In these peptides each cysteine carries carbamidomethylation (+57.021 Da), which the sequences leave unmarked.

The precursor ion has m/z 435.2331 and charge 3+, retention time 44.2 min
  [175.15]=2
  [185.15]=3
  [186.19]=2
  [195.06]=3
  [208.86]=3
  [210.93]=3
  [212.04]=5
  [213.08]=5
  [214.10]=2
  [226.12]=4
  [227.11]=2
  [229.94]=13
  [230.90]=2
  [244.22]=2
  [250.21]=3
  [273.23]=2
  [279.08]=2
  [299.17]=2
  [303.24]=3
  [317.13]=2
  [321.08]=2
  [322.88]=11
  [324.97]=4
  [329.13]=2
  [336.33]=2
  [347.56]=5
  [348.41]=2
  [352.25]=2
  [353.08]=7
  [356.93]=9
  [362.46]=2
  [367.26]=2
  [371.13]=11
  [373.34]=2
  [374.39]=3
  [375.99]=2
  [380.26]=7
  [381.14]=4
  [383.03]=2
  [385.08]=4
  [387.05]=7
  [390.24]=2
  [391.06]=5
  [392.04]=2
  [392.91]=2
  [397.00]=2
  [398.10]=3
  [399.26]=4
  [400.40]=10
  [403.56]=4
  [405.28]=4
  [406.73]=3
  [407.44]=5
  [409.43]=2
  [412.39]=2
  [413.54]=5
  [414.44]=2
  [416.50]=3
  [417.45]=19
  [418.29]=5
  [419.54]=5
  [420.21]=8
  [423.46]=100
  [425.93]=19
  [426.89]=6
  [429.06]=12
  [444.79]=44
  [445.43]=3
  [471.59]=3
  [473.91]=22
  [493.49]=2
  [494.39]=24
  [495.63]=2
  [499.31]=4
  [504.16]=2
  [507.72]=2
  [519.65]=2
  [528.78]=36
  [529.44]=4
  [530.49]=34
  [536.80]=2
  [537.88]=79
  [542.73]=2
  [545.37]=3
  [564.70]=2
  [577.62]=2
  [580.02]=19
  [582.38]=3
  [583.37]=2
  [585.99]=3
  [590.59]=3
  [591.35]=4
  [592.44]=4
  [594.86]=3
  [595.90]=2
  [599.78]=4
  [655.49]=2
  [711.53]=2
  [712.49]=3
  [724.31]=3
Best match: DNSVETIELKR
P(correct): 99%
Intensity explained: 29% | Cleavages seen: 3 of 10 | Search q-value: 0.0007 | Order not fixed by the main ion series: D1-N2, V4-L9, K10-R11
Explained peaks: 229.94: b2, 303.24: y2, 317.13: b3, 371.13: b7-H2O^2 or y6-H2O^2, 444.79: y7^2 or b8^2, 494.39: y8^2, 528.78: y9-H2O^2, 537.88: y9^2

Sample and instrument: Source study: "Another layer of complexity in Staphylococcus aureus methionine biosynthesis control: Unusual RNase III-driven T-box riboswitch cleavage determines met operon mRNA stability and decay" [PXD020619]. This one is from Staphylococcus aureus subsp. aureus str. Newman. Sample conditions: strain: Newman; material: cells; medium: chemically defined medium without methionine; treatment: methionine addition after methionine deprivation; dose: 10 mM methionine; time: 60 min after methionine addition; method: Orbitrap Elite, label-free. Proteolysis was carried out with trypsin. Note that fragmentation was by CID. Low-resolution MS/MS; allow 0.5 m/z on fragment masses.